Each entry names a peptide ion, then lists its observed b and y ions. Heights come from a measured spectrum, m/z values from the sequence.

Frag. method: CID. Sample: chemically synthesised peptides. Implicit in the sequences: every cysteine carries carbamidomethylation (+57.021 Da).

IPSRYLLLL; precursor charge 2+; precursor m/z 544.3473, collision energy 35
211.144[15] b2
245.186[186] y2
298.176[5] b3
309.174[4] b5++
358.270[39] y3
365.716[50] b6++
395.763[7] y6++
422.258[536] b7++
439.279[9] y7++
454.277[33] b4
471.354[24] y4
478.800[1000] b8++
487.805[334] y8++
617.341[42] b5
634.417[12] y5
730.425[201] b6
790.519[8] y6
843.509[587] b7
877.551[60] y7
956.593[147] b8
974.603[44] y8

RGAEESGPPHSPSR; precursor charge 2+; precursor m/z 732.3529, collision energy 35
285.167[29] b3
359.204[261] y3
414.210[368] b4
509.739[154] b10++
543.252[686] b5
583.295[162] y5
601.781[123] b12++
625.792[80] y12++
630.284[156] b6
645.297[160] b13++
680.347[87] y6
687.306[348] b7
777.400[575] y7
784.358[78] b8
834.422[232] y8
881.411[52] b9
921.454[1000] y9
1018.470[376] b10
1050.496[459] y10
1105.502[315] b11
1179.539[26] y11
1250.576[84] y12
1289.587[79] b13
1307.597[453] y13

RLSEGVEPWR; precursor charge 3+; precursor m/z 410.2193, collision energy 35
175.119[177] y1
179.116[1] b3++
181.103[5] y2++
229.629[335] y3++
243.637[11] b4++
270.192[21] b2
272.148[26] b5++
294.150[171] y4++
321.682[588] b6++
343.685[52] y5++
357.224[18] b3
361.198[41] y2
372.195[148] y6++
386.203[700] b7++
434.730[15] b8++
458.251[1000] y3
480.233[5] y8++
486.267[46] b4
527.769[61] b9++
543.289[381] b5
587.294[405] y4
642.357[298] b6
686.362[4] y5
743.383[2] y6
771.400[124] b7
868.452[1] b8

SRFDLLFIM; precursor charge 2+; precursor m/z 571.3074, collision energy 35
244.140[64] b2
263.142[157] y2
310.164[14] b5++
366.706[7] b6++
391.209[67] b3
410.211[108] y3
440.240[1000] b7++
496.782[740] b8++
506.236[91] b4
523.295[134] y4
619.320[53] b5
636.379[30] y5
732.404[188] b6
751.406[45] y6
879.472[306] b7
898.474[156] y7
992.556[241] b8
1054.575[2] y8

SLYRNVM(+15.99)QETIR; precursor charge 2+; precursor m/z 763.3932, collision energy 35
288.203[74] y2
364.187[27] b3
367.203[67] b6++
389.251[683] y3
397.197[87] y6++
446.731[30] y7++
518.293[855] y4
520.288[194] b4
569.271[110] b9++
619.795[165] b10++
634.331[218] b5
646.352[323] y5
663.335[142] y10++
676.337[1000] b11++
793.387[207] y6
880.435[140] b7
892.456[154] y7
1006.499[310] y8
1008.493[87] b8
1137.536[759] b9
1238.583[195] b10
1351.667[501] b11

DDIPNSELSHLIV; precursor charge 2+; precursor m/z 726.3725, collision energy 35
231.061[8] b2
231.170[8] y2
341.218[1] y6++
344.145[30] b3
344.254[30] y3
441.198[7] b4
449.256[1] y8++
481.313[10] y4
506.277[1] y9++
554.749[157] b10++
554.803[157] y10++
555.241[73] b5
568.345[16] y5
611.291[390] b11++
611.346[390] y11++
642.273[5] b6
667.833[1000] b12++
681.429[20] y6
771.316[10] b7
810.472[6] y7
884.400[14] b8
897.504[12] y8
971.432[7] b9
1011.547[5] y9
1108.491[130] b10
1108.600[130] y10
1221.575[123] b11
1221.684[123] y11
1334.659[9] b12
1336.711[1] y12

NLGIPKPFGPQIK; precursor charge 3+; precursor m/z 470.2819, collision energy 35
147.113[1] y1
228.134[74] b2
243.158[1] y4++
260.197[1] y2
285.156[18] b3
312.197[4] b6++
345.203[1] y6++
360.724[1] b7++
388.255[1] y3
393.729[12] y7++
398.240[22] b4
434.258[1] b8++
457.777[2] y8++
485.308[2] y4
495.293[1] b5
506.303[107] y9++
542.330[2] y5
562.845[39] y10++
591.356[1000] y11++
623.388[9] b6
647.898[8] y12++
689.398[1] y6
786.451[10] y7
867.509[1] b8
914.546[1] y8
1011.599[1] y9

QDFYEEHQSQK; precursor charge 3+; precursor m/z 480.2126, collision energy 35
138.089[1] y2++
147.113[11] y1
181.605[1] y3++
244.093[46] b2
275.171[4] y2
314.164[101] y5++
362.203[23] y3
378.685[388] y6++
391.161[18] b3
443.207[1000] y7++
490.262[40] y4
524.738[851] y8++
582.733[8] b9++
598.273[450] y9++
627.321[25] y5
646.763[56] b10++
655.786[125] y10++
683.267[25] b5
756.363[7] y6
812.310[9] b6
885.406[4] y7
949.369[2] b7
1048.469[1] y8

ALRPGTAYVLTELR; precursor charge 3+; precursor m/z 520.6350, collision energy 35
171.118[1] b3++
175.119[46] y1
185.128[19] b2
209.126[1] y3++
248.156[3] b5++
259.650[14] y4++
288.203[517] y2
298.679[6] b6++
316.192[98] y5++
334.198[56] b7++
341.230[45] b3
365.727[80] y6++
415.730[395] b8++
417.246[288] y3
438.282[48] b4
447.258[101] y7++
465.264[1000] b9++
482.777[18] y8++
495.304[11] b5
533.301[1] y9++
561.811[2] y10++
572.330[518] b11++
596.352[20] b6
610.338[11] y11++
631.377[574] y5
636.851[312] b12++
667.389[139] b7
688.388[20] y12++
693.393[130] b13++
730.446[103] y6
830.452[202] b8
893.509[27] y7
929.520[172] b9
964.546[1] y8
1042.604[9] b10
1272.695[1] b12

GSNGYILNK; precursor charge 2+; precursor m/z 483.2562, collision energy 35
145.061[46] b2
147.113[310] y1
244.166[211] y4++
259.104[48] b3
261.156[715] y2
316.125[243] b4
354.208[49] y6++
374.240[675] y3
411.229[1000] y7++
454.745[423] y8++
487.324[91] y4
592.273[435] b6
650.387[483] y5
705.357[543] b7
707.409[791] y6
819.400[457] b8
821.452[452] y7

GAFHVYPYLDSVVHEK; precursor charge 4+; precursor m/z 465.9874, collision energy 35
138.410[1] y3+++
147.113[2] y1
171.432[2] y4+++
204.455[1] y5+++
207.100[1] b4++
207.111[1] y3++
233.466[5] y6+++
256.634[6] b5++
256.645[6] y4++
276.134[7] b3
276.155[7] y2
306.179[2] y5++
309.503[18] y8+++
338.166[198] b6++
349.695[44] y6++
386.692[87] b7++
396.208[379] y10+++
407.209[73] y7++
413.193[21] b4
413.214[21] y3
450.563[24] y11+++
483.586[10] y12+++
512.262[38] b5
512.283[38] y4
524.766[43] b9++
529.265[14] b14+++
529.272[14] y13+++
545.282[82] y9++
572.279[16] b15+++
578.295[1000] y14+++
582.280[13] b10++
593.809[662] y10++
611.351[15] y5
625.796[11] b11++
675.325[106] b6
675.330[106] b12++
675.340[106] y11++
698.383[36] y6
724.864[18] b13++
724.875[18] y12++
772.378[6] b7
793.394[13] b14++
793.404[13] y13++
813.410[15] y7
926.494[5] y8
935.441[11] b8
1048.525[1] b9
1089.557[1] y9
1250.584[1] b11

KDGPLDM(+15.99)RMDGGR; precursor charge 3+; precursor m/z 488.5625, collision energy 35
145.085[2] y3++
175.119[20] y1
199.605[9] b4++
232.140[4] y2
244.129[24] b2
256.147[3] b5++
268.118[5] y5++
289.162[70] y3
301.151[9] b3
346.169[9] y6++
398.203[8] b4
404.189[29] y4
419.687[1000] y7++
465.229[22] b8++
477.200[185] y8++
511.287[8] b5
533.742[11] y9++
535.229[12] y5
582.268[64] y10++
588.263[69] b10++
610.779[229] y11++
616.774[11] b11++
626.314[303] b6
645.284[20] b12++
668.293[489] y12++
691.330[5] y6
773.350[4] b7
838.366[2] y7
953.393[1] y8
1060.491[1] b9

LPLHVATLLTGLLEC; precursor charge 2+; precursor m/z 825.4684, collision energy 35
308.091[82] y2
421.175[184] y3
461.287[17] b4
558.842[74] b11++
560.355[128] b5
591.281[116] y5
615.384[186] b12++
631.393[101] b6
671.926[130] b13++
692.328[442] y6
720.400[43] y13++
732.440[161] b7
736.448[1000] b14++
768.926[85] y14++
805.412[720] y7
845.524[977] b8
918.496[57] y8
958.608[524] b9
1019.544[75] y9
1059.656[242] b10
1090.581[103] y10
1116.678[144] b11
1189.650[72] y11
1229.762[613] b12
1326.709[30] y12
1342.846[633] b13
1439.793[15] y13
1471.888[308] b14

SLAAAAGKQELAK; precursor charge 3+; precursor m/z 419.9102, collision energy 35
147.113[1] y1
166.121[1] y3++
201.123[94] b2
218.150[1] y2
230.642[1] y4++
272.160[11] b3
294.671[1] y5++
331.234[2] y3
335.698[1] b8++
343.198[3] b4
387.229[3] y7++
414.235[14] b5
458.267[12] y9++
460.277[1] y4
464.248[1] b10++
485.272[1] b6
493.785[66] y10++
520.790[2] b11++
529.304[1000] y11++
542.293[1] b7
556.309[1] b12++
585.846[11] y12++
588.335[2] y5
670.388[1] b8
716.430[1] y6
773.452[1] y7
798.447[1] b9
844.489[1] y8
915.526[1] y9
927.489[1] b10
1040.573[1] b11